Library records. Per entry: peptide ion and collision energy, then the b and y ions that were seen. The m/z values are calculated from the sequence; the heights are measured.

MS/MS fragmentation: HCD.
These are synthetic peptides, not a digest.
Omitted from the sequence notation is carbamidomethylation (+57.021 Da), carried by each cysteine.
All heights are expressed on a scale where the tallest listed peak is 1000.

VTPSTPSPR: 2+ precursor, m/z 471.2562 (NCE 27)
[175.1190, 1] "y1"
[201.1234, 137] "b2"
[228.6319, 4] "y4²⁺"
[272.1717, 2] "y2"
[279.1557, 8] "y5²⁺"
[359.2037, 4] "y3"
[371.1981, 1000] "y7²⁺"
[385.2082, 1] "b4"
[421.7220, 54] "y8²⁺"
[456.2565, 125] "y4"
[486.2558, 2] "b5"
[557.3042, 67] "y5"
[644.3362, 67] "y6"
[741.3890, 344] "y7"
[842.4366, 5] "y8"

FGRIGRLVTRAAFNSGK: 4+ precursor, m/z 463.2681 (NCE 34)
[147.1128, 1000] "y1"
[204.1343, 201] "y2"
[205.0972, 26] "b2"
[291.1663, 114] "y3"
[344.2061, 157] "b6²⁺"
[361.1983, 39] "b3"
[386.2402, 99] "b10³⁺"
[405.2092, 40] "y4"
[433.5983, 114] "b12³⁺"
[450.2823, 49] "b8²⁺"
[476.2540, 54] "y9²⁺"
[482.6211, 217] "b13³⁺"
[497.2914, 75] "y14³⁺"
[520.6354, 573] "b14³⁺"
[525.7881, 61] "y10²⁺"
[549.3251, 188] "y15³⁺"
[549.6461, 353] "b15³⁺"
[552.2776, 56] "y5"
[568.6533, 909] "b16³⁺"
[582.3302, 83] "y11²⁺"
[780.4495, 56] "b14²⁺"

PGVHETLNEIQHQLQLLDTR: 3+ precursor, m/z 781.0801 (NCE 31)
[155.0815, 112] "b2"
[175.1190, 60] "y1"
[254.1499, 51] "b3"
[276.1666, 1000] "y2"
[391.2088, 166] "b4"
[424.7167, 30] "b8²⁺"
[489.2380, 166] "b9²⁺"
[504.2776, 70] "y4"
[520.2514, 131] "b5"
[545.7800, 17] "b10²⁺"
[562.3146, 159] "y9²⁺"
[609.8093, 41] "b11²⁺"
[617.3617, 127] "y5"
[621.2991, 41] "b6"
[626.3439, 9] "y10²⁺"
[678.3387, 101] "b12²⁺"
[682.8859, 42] "y11²⁺"
[734.3832, 83] "b7"
[742.3680, 228] "b13²⁺"
[745.4203, 168] "y6"
[747.4072, 15] "y12²⁺"
[798.9101, 104] "b14²⁺"
[804.4286, 72] "y13²⁺"
[858.5043, 349] "y7"
[860.9706, 55] "y14²⁺"
[862.9394, 115] "b15²⁺"
[911.4945, 160] "y15²⁺"
[919.4814, 66] "b16²⁺"
[976.0158, 169] "y16²⁺"
[976.0234, 169] "b17²⁺"
[977.4687, 187] "b9"
[986.5629, 247] "y8"
[1033.5369, 199] "b18²⁺"
[1044.5453, 125] "y17²⁺"
[1090.5527, 115] "b10"
[1122.5902, 12] "y19²⁺"
[1123.6218, 194] "y9"
[1218.6113, 148] "b11"
[1251.6804, 82] "y10"
[1364.7645, 12] "y11"

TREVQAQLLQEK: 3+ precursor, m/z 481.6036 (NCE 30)
[147.1128, 799] "y1"
[243.6372, 41] "b4²⁺"
[259.1526, 61] "y4²⁺"
[276.1554, 75] "y2"
[307.6665, 320] "b5²⁺"
[343.1850, 227] "b6²⁺"
[387.1987, 455] "b3"
[404.2140, 334] "y3"
[463.7563, 93] "b8²⁺"
[486.2671, 899] "b4"
[517.2980, 951] "y4"
[614.3256, 961] "b5"
[630.3821, 1000] "y5"
[685.3628, 534] "b6"
[758.4407, 281] "y6"
[813.4213, 409] "b7"
[829.4778, 360] "y7"